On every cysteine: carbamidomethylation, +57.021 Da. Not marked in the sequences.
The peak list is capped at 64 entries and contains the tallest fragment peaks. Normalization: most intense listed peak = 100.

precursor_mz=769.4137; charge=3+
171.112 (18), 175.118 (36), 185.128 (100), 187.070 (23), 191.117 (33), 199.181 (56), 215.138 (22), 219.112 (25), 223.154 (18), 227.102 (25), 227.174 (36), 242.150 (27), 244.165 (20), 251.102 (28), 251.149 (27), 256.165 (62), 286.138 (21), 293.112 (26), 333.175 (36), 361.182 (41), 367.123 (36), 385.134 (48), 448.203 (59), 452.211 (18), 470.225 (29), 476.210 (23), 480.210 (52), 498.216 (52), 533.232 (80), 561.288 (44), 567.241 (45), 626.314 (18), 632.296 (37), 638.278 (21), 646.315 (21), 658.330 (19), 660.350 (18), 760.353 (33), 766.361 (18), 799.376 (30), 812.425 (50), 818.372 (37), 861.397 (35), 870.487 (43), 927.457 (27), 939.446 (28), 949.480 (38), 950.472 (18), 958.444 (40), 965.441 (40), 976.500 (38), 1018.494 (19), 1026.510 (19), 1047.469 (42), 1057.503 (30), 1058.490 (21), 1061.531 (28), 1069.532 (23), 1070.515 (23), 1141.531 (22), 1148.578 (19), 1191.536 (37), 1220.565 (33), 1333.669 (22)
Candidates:
1. ALAVVNEYLGKDYPLVIN[+0.9840]GEK: fairly high
Modified residues: deamidation on N18
Molecular formula: C106H168N24O33
Calculated mass: 2305.2206 Da
Bonds covered: 9 of 20
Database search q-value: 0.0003
Protein: 1-pyrroline-5-carboxylate dehydrogenase (rocA, A0ABM5M4L2)
Observed mass: 2305.219 Da
Stretches of unproven order: A1-L2, V5-K11, D12-Y13, P14-L15, G19-K21
Peak identities:
185.128  b2+
256.165  b3+
448.203  y4+
561.288  y5+
870.487  y8+
976.500  y17++
333.175  y3+
1148.578  y10+
660.350  y6+

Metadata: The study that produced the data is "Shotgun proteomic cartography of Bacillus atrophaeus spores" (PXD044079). This sample is of Bacillus atrophaeus ATCC 9372 origin. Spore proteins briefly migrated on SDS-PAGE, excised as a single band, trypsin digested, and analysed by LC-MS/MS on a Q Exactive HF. Digest: trypsin. Acquisition was done on Q Exactive HF.